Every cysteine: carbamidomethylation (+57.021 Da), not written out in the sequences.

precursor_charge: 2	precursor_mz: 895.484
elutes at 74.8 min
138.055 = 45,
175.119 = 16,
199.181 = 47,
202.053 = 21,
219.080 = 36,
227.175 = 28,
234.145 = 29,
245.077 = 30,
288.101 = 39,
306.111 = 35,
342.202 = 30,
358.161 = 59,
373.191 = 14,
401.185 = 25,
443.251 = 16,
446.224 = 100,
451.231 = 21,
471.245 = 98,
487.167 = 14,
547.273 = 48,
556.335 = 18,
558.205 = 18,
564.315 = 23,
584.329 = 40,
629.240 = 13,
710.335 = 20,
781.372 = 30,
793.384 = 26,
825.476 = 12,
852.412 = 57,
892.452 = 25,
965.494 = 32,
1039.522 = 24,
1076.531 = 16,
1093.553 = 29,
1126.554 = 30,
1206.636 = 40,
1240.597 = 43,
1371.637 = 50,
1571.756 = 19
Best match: LIDEIIQIAAYTPDSK 99%
Formula: C81H132N18O27
Backbone bonds with an ion: 12 of 15
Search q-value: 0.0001
Taxon: Psylliodes chrysocephalus
Observed mass: 1788.953 Da
Residues whose order the peaks leave open: P13-D14, S15-K16
Annotated peaks:
199.181	a2
227.175	b2
234.145	y2
245.077	DE internal
342.202	b3
358.161	IDE internal
443.251	a4
446.224	y4
471.245	b4
547.273	y5
556.335	a5
584.329	b5
710.335	y6
781.372	y7
825.476	b7
852.412	y8
965.494	y9
1076.531	y10-NH3
1093.553	y10
1206.636	y11

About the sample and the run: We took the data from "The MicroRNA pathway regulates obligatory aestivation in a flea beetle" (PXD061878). Sample from Psylliodes chrysocephalus. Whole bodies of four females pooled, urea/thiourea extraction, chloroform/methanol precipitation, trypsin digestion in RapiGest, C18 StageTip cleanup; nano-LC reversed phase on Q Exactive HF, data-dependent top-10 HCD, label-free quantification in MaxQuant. Experimental condition: material: whole body, adult females (pool of 4). The peptides result from digestion with trypsin. Peptides were fragmented with HCD.